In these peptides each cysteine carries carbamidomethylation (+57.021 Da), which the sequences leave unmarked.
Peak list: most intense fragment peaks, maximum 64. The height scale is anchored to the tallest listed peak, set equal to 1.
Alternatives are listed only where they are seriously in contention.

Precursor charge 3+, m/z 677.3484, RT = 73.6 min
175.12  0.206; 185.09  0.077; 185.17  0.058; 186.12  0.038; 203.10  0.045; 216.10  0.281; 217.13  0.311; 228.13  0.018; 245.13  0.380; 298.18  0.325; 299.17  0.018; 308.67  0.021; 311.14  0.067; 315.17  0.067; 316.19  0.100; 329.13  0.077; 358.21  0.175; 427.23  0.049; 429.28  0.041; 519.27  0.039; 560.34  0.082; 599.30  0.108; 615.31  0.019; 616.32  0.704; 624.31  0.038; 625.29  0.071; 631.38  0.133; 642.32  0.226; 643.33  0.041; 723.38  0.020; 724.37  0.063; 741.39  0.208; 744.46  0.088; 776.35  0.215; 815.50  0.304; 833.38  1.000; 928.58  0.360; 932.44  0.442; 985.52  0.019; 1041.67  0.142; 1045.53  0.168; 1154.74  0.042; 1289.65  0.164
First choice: SQVQQAVPFLVGCPACLR
Estimated confidence: near certain, 99%
Competing matches: none
Calculated monoisotopic mass: 2029.0237 Da | Error: -0.2 ppm | Intensity explained: 71% | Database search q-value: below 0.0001
Annotated peaks: y7 833.38; y5 616.32; y8 932.44; int PF 245.13; int PF-CO 217.13; b2 216.10; b6 642.32; y6 776.35; b7 741.39; y1 175.12; int PFL 358.21; y9 1045.53; y11 1289.65; y5-NH3 599.30; int CPA 329.13; b6-NH3 625.29; b3 315.17; int VQQA 427.23; y4 519.27; b6-H2O 624.31; y5²⁺ 308.67; b7-H2O 723.38; b9 985.52; int QV 228.13; int QAV 299.17

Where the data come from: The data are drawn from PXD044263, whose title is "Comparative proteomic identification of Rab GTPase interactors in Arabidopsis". Sample from Arabidopsis thaliana. The sample: strain: Col-0; material: roots; treatment: naphthyl acetic acid; dose: 5 µM; time: 3 days after treatment (17 days growth); medium: 0.3x Murashige and Skoog, 1% sucrose, liquid; extract: anti-GFP co-immunoprecipitation of crosslinked microsomes. Peptides were generated by digestion with trypsin. Instrument = Q Exactive.